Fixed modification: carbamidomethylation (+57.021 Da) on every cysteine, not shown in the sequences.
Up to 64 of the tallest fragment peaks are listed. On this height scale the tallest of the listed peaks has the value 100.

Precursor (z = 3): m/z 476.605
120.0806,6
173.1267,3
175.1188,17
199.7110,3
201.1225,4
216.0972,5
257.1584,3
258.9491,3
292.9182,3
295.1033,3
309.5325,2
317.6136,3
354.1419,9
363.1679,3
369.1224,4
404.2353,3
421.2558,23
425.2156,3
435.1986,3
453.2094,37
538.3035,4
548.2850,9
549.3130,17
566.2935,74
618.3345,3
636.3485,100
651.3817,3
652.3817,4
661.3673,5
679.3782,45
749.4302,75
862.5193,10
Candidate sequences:
1. HTDVLILSQFVR 0.99
Mods: none; Calculated monoisotopic mass: 1426.7932 Da; Stretches of unproven order: H1-D3, F10-V11
Assigned peaks: 120.08 is imm(F); 173.13 is int. LS-28; 175.12 is y1; 201.12 is int. LS; 216.10 is int. SQ; 257.16 is y2-17; 354.14 is b3; 363.17 is int. SQF; 421.26 is y3; 425.22 is a4; 435.20 is b4-18; 453.21 is b4; 548.29 is b5-18; 549.31 is y4; 566.29 is b5; 618.33 is y5-18; 636.35 is y5; 651.38 is a6; 661.37 is b6-18; 679.38 is b6; 749.43 is y6; 862.52 is y7

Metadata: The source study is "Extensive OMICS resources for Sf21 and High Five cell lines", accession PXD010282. The study's record names Spodoptera frugiperda and Trichoplusia ni. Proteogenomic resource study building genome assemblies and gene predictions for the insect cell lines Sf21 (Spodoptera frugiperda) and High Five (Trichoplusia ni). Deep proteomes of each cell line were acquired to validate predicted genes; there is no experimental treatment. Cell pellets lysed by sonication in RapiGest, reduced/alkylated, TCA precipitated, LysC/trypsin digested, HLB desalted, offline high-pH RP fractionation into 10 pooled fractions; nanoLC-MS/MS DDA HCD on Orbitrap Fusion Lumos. Experimental condition: strain: High Five; material: cells; extract: tryptic peptides, high pH reversed-phase prefractionated; method: MaxQuant Andromeda peak list, HCD FTMS. Enzymatic digestion was performed using trypsin. Fragment peaks have been charge-reduced to 1+ wherever their charge could be determined.